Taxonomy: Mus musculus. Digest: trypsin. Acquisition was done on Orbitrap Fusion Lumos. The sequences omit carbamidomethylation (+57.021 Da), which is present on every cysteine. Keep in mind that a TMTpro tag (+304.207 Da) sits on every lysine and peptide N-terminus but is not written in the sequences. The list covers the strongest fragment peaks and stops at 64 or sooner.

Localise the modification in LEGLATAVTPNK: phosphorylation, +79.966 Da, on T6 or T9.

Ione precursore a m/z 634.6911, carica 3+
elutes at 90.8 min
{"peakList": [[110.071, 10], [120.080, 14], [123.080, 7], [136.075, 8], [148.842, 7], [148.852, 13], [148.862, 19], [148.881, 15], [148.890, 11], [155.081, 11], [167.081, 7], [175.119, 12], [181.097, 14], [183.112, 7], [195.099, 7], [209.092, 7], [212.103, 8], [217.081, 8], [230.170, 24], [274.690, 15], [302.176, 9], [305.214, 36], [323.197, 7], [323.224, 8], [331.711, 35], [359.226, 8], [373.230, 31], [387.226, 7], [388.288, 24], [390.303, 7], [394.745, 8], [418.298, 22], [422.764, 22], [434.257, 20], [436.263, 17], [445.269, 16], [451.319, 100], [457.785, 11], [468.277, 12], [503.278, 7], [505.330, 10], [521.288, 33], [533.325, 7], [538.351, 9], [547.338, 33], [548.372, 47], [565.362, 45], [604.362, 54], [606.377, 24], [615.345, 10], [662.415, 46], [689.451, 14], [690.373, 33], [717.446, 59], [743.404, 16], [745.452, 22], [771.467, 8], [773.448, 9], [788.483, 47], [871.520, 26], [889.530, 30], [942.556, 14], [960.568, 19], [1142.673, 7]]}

The modification is assigned to T9: LEGLATAVT[Phospho]PNK. Checked against b6 at 889.530 and b7 at 960.568: T9 fits, no fit for T6.

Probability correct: 0.99
Peak assignments:
451.32	y1
717.45	b4
604.36	b3
788.48	b5
662.42	y3
565.36	y2
305.21	intact tag
331.71	y3²⁺
547.34	b2
373.23	y4-H3PO4²⁺
889.53	b6
871.52	b6-H2O
422.76	y5-H3PO4²⁺
745.45	y4-H3PO4
418.30	b1
960.57	b7
942.56	b7-H2O
689.45	a4
212.10	int. PN
1142.67	b9-H3PO4
323.20	y3-NH3²⁺
390.30	a1